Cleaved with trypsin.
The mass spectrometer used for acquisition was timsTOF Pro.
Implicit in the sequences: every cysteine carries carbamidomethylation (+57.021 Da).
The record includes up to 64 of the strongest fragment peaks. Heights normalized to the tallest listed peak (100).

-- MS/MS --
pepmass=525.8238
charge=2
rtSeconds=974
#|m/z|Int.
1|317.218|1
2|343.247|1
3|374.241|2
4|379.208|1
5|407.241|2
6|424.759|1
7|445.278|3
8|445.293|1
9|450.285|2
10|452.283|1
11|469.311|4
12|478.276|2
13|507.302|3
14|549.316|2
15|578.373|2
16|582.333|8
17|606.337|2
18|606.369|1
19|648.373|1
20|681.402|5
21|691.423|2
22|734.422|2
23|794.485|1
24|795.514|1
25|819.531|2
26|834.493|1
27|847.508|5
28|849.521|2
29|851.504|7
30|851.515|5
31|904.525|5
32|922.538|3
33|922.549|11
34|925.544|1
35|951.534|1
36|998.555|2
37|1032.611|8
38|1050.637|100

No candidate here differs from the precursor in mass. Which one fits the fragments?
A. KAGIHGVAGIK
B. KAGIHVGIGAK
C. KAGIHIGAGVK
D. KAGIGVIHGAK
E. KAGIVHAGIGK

E, namely KAGIVHAGIGK.

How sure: 0.99
Peaks accounted for:
317.218 y3
374.241 y4
379.208 int. HAGI
407.241 int. GIVH
445.278 y5
452.283 b5-NH3
469.311 b5
578.373 a6
582.333 y6
606.369 b6
681.402 y7
734.422 b8
794.485 y8
834.493 y9-NH3
847.508 b9
851.515 y9
904.525 b10
922.549 y10
1050.637 p